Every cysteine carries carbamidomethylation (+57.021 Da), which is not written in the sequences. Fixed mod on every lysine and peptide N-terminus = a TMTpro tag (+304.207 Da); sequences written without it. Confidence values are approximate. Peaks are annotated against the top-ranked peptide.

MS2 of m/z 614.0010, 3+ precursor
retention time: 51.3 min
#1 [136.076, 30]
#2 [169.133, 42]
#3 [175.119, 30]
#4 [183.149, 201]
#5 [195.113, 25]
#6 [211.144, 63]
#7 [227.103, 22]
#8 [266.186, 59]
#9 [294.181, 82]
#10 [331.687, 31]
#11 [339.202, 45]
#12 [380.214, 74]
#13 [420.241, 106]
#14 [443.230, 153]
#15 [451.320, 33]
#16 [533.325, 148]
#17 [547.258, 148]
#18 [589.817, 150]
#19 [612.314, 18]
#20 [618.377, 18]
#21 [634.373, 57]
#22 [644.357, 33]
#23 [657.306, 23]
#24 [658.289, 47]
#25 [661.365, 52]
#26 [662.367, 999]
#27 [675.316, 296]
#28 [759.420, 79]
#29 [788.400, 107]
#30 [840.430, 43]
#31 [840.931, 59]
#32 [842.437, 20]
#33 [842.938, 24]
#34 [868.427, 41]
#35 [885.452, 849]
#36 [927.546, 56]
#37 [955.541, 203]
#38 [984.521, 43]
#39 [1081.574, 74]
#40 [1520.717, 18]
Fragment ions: [(662.367, "b3"), (885.452, "y8"), (675.316, "y6"), (955.541, "b6"), (183.149, "int. PI-CO"), (443.230, "y8 2+"), (589.817, "y11 2+"), (533.325, "b2"), (547.258, "y5"), (788.400, "y7"), (420.241, "b1"), (294.181, "int. PPV"), (759.420, "b4"), (1081.574, "y10"), (211.144, "int. PI"), (634.373, "a3"), (927.546, "a6"), (658.289, "y6-NH3"), (339.202, "int. PIQ"), (984.521, "y9"), (868.427, "y8-NH3"), (644.357, "b3-H2O"), (175.119, "y1"), (195.113, "int. PP"), (657.306, "y6-H2O"), (227.103, "int. EP")]
Proposed peptides:
#1 DIEPPVPIQGNSNR, 0.99
PTMs: only the fixed ones; Matched intensity: 89%

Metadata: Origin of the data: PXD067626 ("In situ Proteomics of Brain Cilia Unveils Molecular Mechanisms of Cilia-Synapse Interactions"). The sample derives from Mus musculus. The sample: extract: streptavidin-enriched biotinylated proteins; fraction: fraction 4. Enzyme used for proteolysis: trypsin. Fragmented by HCD.